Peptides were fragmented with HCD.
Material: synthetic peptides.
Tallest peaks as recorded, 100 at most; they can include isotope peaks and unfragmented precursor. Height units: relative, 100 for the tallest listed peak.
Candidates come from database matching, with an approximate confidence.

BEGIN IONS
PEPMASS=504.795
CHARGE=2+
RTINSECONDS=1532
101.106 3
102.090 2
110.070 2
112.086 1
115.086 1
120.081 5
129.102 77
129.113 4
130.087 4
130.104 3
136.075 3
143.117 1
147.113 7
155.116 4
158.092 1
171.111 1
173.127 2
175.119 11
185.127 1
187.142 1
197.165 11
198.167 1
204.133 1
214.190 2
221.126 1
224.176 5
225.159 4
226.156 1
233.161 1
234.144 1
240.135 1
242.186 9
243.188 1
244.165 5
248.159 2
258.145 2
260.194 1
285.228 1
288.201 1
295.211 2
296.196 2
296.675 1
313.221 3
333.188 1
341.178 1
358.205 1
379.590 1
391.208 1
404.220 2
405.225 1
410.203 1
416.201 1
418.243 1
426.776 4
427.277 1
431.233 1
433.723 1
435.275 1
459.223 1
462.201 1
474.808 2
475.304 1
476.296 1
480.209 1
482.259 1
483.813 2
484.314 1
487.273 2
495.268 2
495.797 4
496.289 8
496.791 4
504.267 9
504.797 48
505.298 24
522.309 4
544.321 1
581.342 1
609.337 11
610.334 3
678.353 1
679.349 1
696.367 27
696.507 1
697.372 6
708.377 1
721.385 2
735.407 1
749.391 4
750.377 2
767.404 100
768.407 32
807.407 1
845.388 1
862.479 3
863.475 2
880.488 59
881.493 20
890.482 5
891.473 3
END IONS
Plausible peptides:
1. KLASSSFIR	99%
Mods: none; Molecular formula: C45H77N13O13; Intensity explained: 68%; Backbone bonds with an ion: 8 of 8; Measured neutral mass: 1007.575 Da; Residues whose order the peaks leave open: none
Peak assignments:
767.404,y7
880.488,y8
504.797,p++
768.407,y7 13C
696.367,y6
505.298,p++ 13C
881.493,y8 13C
175.119,y1
609.337,y5
242.186,b2
496.289,p-NH3++
697.372,y6 13C
120.081,imm F
224.176,b2-H2O
749.391,y7-H2O
225.159,b2-NH3
522.309,y4
495.797,p-H2O++
129.113,imm R
496.791,p-NH3++ 13C
101.106,a1
313.221,b3
862.479,y8-H2O
750.377,y7-NH3
295.211,b3-H2O
214.190,a2
296.196,b3-NH3
863.475,y8-H2O 13C
721.385,b7
185.127,internal-LA
418.243,y3-NH3
158.092,y1-NH3
678.353,y6-H2O
288.201,y2
435.275,y3
243.188,b2 13C
112.086,imm R-NH3
285.228,a3